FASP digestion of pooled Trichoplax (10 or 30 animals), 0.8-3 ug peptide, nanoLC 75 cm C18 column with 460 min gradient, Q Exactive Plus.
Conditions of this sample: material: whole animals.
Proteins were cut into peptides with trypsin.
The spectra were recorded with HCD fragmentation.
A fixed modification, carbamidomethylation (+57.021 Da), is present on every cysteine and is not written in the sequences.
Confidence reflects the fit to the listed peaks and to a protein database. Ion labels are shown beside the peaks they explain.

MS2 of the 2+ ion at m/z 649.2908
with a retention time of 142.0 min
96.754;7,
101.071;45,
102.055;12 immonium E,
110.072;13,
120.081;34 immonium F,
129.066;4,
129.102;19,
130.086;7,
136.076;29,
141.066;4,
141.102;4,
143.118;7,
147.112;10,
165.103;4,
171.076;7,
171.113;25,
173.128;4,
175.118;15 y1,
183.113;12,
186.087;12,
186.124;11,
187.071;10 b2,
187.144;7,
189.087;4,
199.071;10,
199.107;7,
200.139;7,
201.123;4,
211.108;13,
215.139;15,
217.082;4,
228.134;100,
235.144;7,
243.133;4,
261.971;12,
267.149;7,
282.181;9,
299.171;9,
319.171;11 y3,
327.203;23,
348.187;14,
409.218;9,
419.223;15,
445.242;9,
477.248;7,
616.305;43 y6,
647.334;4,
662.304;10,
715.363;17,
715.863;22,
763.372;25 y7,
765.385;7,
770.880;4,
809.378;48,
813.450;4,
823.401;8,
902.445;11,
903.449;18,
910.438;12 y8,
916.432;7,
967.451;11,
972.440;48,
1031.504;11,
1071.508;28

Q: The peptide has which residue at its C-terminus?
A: R (arginine).

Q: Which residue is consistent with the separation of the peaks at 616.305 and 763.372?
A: Measured gap 147.067 versus residue mass 147.068: a match to phenylalanine (F).

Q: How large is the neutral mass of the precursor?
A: Take the m/z, subtract 1.00728, multiply what remains by 2, and you get 1296.567 Da.

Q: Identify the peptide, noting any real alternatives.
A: ADGSGFFPAESGR - probable, 90%
Probable second peptide in the scan: INVYFNEASGGK, charge 2, m/z 649.82; its peaks: 147.11 = y1 | 228.13 = b2 | 327.20 = b3 | 348.19 = y4 | 419.22 = y5 | 662.30 = y7 | 809.38 = y8 | 972.44 = y9 | 1071.51 = y10